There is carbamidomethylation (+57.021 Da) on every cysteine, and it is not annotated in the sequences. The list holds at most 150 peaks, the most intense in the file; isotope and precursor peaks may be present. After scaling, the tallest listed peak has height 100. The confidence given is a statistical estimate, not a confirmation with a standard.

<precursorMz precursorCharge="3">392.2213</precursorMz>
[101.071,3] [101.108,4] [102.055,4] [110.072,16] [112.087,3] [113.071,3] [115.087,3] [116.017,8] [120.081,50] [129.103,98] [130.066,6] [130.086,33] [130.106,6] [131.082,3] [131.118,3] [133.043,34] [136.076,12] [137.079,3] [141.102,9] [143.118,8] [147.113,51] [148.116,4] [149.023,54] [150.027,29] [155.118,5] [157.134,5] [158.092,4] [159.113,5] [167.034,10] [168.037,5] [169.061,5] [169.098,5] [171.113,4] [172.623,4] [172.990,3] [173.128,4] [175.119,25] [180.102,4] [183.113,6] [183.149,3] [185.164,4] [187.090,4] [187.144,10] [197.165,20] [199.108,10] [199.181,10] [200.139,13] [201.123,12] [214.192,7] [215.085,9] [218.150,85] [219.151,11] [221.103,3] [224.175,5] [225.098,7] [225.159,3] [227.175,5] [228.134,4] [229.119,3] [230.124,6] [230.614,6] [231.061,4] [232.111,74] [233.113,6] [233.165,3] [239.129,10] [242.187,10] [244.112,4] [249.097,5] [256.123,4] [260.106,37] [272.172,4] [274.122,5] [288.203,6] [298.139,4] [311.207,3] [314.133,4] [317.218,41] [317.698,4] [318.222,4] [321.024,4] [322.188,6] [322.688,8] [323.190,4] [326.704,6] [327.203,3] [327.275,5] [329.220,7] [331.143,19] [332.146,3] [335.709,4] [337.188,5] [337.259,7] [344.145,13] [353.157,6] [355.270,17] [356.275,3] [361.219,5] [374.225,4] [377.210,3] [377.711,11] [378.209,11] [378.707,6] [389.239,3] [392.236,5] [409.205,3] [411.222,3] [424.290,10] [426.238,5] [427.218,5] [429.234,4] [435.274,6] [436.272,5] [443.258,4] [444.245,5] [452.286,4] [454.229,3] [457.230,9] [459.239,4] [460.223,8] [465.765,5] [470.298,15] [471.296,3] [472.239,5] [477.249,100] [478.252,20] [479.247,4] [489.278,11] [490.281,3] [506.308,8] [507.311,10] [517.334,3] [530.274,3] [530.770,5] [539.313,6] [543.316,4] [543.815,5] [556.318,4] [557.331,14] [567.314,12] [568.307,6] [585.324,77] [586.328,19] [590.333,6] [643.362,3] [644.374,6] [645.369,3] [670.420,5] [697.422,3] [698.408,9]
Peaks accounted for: 147.113 [y1], 218.150 [y2], 317.218 [y3], 159.113 [y3^2+], 477.249 [y4], 239.129 [y4^2+], 590.333 [y5], 242.187 [b2], 355.270 [b3], 470.298 [b4], 585.324 [b5], 698.408 [b6], 129.103 [y1-18], 130.086 [y1-17], 200.139 [y2-18], 201.123 [y2-17], 459.239 [y4-18], 460.223 [y4-17], 230.614 [y4-17^2+], 224.175 [b2-18], 225.159 [b2-17], 337.259 [b3-18], 452.286 [b4-18], 567.314 [b5-18], 101.108 [a1], 214.192 [a2], 327.275 [a3], 557.331 [a5], 331.143 [int(CVA)], 344.145 [int(LDD)], 457.230 [int(ILDD)], 133.043 [imm C(cam)], 130.106 [y1-18 13C], 148.116 [y1 13C], 219.151 [y2 13C], 318.222 [y3 13C], 332.146 [int(CVA) 13C], 356.275 [b3 13C], 478.252 [y4 13C], 586.328 [b5 13C]
Rank 1: KILDDICVAK (0.99)
PTMs: only the fixed ones | Monoisotopic mass: 1173.6427 Da | Precursor error: -0.6 ppm | Share of listed intensity explained: 49% | Bonds covered: 8 of 9 | From protein: Lysine--tRNA ligase (Kars1, Q99MN1) | Residues the ladder does not order: K1-I2

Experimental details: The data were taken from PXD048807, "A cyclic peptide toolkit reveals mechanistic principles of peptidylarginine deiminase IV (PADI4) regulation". This sample is of Mus musculus origin. Conditions of this sample: strain: E14 mouse embryonic stem cells; material: cell lysate; genotype: stable expression of human PADI4; extract: cyclic peptide pull-down. The peptides come from proteins digested with trypsin. The instrument in this experiment was Q Exactive; ions were fragmented by HCD.